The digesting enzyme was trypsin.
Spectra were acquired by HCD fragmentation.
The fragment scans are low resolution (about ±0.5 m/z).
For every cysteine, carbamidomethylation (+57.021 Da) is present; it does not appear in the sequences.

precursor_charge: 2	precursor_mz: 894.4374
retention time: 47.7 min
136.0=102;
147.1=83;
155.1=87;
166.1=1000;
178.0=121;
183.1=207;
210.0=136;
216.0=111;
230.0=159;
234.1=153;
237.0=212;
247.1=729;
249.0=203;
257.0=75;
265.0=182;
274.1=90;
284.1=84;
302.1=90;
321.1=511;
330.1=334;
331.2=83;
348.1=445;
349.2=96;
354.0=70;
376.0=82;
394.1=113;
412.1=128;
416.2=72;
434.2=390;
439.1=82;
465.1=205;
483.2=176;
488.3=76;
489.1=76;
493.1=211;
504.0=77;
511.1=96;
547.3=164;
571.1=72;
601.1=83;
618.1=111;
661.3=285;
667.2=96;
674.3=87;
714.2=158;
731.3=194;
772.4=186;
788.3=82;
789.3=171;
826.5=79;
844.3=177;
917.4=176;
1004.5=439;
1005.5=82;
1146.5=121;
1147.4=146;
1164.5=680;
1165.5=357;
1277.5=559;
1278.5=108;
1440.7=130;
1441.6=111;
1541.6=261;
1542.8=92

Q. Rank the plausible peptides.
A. VM[Oxidation]TYICSQQNILSSK
Probability correct: 99%

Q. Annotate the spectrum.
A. b2 (247.1), y10 (1164.5), y11 (1277.5), y3 (321.1), b3 (348.1), y9 (1004.5), y4 (434.2), y10 13C (1165.5), b3-H2O (330.1), y6 (661.3), y13 (1541.6), b4-H2O (493.1), y7-NH3 (772.4), y8 (917.4), a4 (483.2), y7 (789.3), y5 (547.3), y2 (234.1), y10-NH3 (1147.4), y12 (1440.7), y10-H2O (1146.5), y2-H2O (216.0), y12 13C (1441.6), y11 13C (1278.5), imm. Y (136.0), b4 (511.1), y13 13C (1542.8), y1 (147.1), y9 13C (1005.5), y4-H2O (416.2)